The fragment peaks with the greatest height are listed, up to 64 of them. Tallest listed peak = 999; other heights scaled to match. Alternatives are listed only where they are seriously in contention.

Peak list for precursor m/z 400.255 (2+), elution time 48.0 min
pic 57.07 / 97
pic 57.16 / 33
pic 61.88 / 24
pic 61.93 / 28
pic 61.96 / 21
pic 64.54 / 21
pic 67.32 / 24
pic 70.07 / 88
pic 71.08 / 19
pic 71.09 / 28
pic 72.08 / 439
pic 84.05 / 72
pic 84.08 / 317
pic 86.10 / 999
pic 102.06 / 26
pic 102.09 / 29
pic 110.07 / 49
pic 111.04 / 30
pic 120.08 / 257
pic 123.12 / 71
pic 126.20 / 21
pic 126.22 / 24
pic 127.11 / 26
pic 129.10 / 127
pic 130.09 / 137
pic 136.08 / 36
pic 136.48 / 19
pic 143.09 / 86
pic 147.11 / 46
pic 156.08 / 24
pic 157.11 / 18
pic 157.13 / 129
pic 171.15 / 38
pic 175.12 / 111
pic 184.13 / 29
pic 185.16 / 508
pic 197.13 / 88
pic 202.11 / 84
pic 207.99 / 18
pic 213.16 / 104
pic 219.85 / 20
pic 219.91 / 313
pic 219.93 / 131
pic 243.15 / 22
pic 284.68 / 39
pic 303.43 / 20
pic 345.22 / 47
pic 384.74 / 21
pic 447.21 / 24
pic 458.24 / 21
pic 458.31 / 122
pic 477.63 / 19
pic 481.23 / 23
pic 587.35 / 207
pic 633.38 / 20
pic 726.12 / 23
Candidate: LVELGIR
P(correct): 85%
Alternative assignments: anything else (15%)
Elemental formula: C36H66N10O10 | Theoretical neutral mass: 798.4963 Da | Intensity explained: 49% | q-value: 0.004 | Precursor neutral mass: 798.495 Da | Stretches of unproven order: L1-V2, G5-I6
Assigned peaks:
72.08	Imm-V
84.05	Imm-E-H2O
86.10	Imm-L/I
102.06	Imm-E
157.11	y1-H2O
175.12	y1
185.16	a2
213.16	b2
345.22	y3
458.31	y4
587.35	y5

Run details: organism=Drosophila melanogaster. Experimental condition: material: flight muscle. Protein digestion was performed with trypsin. Fragmentation: HCD; instrument: Q Exactive HF.